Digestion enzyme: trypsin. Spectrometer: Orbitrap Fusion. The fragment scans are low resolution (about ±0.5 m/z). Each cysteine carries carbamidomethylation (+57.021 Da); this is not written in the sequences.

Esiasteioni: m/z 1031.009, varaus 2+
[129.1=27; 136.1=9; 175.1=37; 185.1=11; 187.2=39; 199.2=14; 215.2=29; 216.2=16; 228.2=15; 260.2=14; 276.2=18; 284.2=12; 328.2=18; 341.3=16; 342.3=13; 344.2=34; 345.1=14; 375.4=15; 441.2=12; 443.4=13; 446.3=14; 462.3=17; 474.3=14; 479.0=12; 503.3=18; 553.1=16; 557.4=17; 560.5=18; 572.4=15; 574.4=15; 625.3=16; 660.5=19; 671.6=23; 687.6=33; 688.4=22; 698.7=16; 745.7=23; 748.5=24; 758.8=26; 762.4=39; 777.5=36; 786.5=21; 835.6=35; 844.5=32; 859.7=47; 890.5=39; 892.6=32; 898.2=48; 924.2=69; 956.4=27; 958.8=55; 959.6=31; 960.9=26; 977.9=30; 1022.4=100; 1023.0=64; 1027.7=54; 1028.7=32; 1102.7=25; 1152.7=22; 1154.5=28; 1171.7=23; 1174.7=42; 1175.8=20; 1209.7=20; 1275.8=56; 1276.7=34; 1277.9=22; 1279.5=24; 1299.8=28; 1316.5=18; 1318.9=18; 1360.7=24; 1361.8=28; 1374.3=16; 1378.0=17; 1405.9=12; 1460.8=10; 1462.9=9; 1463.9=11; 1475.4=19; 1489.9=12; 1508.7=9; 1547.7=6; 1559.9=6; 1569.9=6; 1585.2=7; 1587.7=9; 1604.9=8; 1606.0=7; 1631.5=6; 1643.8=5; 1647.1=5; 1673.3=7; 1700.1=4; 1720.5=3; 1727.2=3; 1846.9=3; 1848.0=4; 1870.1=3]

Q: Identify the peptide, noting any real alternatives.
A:
  TIELDDVTFHQCVNLTR, secure

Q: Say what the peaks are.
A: 1022.4 -> parent-H2O++, 924.2 -> y15++, 1023.0 -> parent-NH3++, 1275.8 -> y10, 1027.7 -> y8, 859.7 -> y14++, 1174.7 -> y9, 187.2 -> a2, 762.4 -> y6, 890.5 -> y7, 175.1 -> y1, 1276.7 -> y10 M+1, 344.2 -> b3, 1028.7 -> y8 M+1, 215.2 -> b2, 1299.8 -> b11, 745.7 -> y12++, 1171.7 -> b10, 786.5 -> b7, 1175.8 -> y9 M+1, 503.3 -> y4, 276.2 -> y2, 572.4 -> b5, 1489.9 -> y12, 1604.9 -> y13, 1606.0 -> y13 M+1, 1700.1 -> y14-H2O, 1848.0 -> y15 M+1, 1870.1 -> b16-NH3, 1846.9 -> y15

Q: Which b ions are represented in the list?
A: b2, b3, b5, b7, b10 and b11.

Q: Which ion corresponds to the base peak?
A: Peak at m/z 1022.4, assigned parent-H2O++: the whole peptide after loss of water.

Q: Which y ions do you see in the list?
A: y1, y2, y4, y6, y7, y8, y9, y10, y12, y13, y14 and y15.